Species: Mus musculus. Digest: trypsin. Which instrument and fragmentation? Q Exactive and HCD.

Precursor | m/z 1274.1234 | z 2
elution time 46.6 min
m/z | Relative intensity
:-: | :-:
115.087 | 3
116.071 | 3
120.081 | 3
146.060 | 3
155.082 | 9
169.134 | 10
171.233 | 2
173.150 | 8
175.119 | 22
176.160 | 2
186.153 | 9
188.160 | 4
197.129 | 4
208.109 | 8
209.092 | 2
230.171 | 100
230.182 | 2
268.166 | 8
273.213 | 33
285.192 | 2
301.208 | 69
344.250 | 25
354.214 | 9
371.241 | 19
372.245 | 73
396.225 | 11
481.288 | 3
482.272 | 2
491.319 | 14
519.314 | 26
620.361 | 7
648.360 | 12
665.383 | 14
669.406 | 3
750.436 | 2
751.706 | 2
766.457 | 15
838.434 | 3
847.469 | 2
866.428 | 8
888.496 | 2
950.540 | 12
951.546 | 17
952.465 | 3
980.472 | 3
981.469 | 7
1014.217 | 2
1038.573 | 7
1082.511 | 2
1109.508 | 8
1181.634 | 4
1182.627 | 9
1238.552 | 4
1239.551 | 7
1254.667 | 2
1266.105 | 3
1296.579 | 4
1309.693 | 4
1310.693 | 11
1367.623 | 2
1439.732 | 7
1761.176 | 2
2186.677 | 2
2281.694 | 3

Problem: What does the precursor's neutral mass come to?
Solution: Mass (neutral) 2546.232 Da, computed as (m/z − 1.00728) × 2.

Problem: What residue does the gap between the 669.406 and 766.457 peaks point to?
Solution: A difference of 97.051 is observed; it matches proline (P), residue mass 97.053.

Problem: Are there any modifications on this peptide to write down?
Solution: Yes. Present: a TMT 6/10/11-plex tag on the N-terminus and dioxidation on W5.

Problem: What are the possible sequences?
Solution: [TMT6plex]-AAFEW[Dioxidation]NEEGAGSSPSPGLQPVR (90%)

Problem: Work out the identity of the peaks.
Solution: 230.171 tag ion, 372.245 b2, 301.208 b1, 273.213 a1, 519.314 b3, 344.250 a2, 175.119 y1, 371.241 y3, 766.457 y7, 491.319 a3, 648.360 b4, 950.540 y9, 396.225 internal PGLQ, 169.134 internal PV-CO, 354.214 y3-NH3, 155.082 internal PG, 268.166 internal PGL, 1109.508 b7, 866.428 b5, 620.361 a4, 1309.693 y14, 197.129 internal PV, 1181.634 y12, 1238.552 b8, 120.081 imm F, 980.472 b6, 481.288 y4-H2O, 838.434 a5, 669.406 y6, 482.272 y4-NH3

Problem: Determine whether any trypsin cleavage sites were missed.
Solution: None were missed.

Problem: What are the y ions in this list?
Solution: y1, y3, y6, y7, y9, y12 and y14.

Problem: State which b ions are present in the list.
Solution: b1, b2, b3, b4, b5, b6, b7 and b8.

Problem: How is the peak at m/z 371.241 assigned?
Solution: m/z 371.241 is assigned as y3, that is, the last 3 residues (PVR), charge 1+.